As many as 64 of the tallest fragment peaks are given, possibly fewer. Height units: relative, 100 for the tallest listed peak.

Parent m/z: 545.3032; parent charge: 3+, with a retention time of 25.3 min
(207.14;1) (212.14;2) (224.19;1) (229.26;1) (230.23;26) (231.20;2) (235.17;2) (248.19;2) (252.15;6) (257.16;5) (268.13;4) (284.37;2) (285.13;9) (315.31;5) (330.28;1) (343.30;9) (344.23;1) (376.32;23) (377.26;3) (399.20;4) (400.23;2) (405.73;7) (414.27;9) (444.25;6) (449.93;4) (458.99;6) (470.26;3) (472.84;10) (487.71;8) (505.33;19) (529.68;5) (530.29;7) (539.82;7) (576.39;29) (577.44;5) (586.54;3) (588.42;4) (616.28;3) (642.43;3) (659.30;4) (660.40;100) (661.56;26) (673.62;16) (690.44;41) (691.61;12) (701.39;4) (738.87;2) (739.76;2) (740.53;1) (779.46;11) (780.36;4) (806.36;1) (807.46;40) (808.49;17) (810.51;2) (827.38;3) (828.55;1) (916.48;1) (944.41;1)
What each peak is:
376.32 → y1
505.33 → y2
576.39 → y3
690.44 → y4
827.38 → y5
414.27 → y5++
487.71 → y6++
343.30 → b1
444.25 → b2
660.40 → b4
807.46 → b5
472.84 → b6++
642.43 → b4-H2O
315.31 → a1
779.46 → a5
377.26 → y1 M+1
577.44 → y3 M+1
661.56 → b4 M+1
691.61 → y4 M+1
808.49 → b5 M+1
828.55 → y5 M+1
Sequences that fit:
1. (+229.16)-LTTDFHNAEK(+229.16), probability 0.99
Modifications: a TMT 6/10/11-plex tag on the N-terminus and a TMT 6/10/11-plex tag on K10 | Chemical formula: C67[13C]8H118N16[15N]2O22 | Error: +0.0 ppm | Explained intensity: 71% | Backbone bonds with an ion: 8 of 9 | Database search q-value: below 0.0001 | Protein's organism: Mus musculus | Neutral mass: 1632.888 Da | Order not fixed by the main ion series: T3-D4

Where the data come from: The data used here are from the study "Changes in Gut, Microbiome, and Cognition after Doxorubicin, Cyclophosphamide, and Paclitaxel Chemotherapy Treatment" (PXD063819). Source species: Mus musculus. Proteolysis: trypsin. The mass spectrometer was Orbitrap Eclipse. Fragment m/z values are accurate only to about 0.5.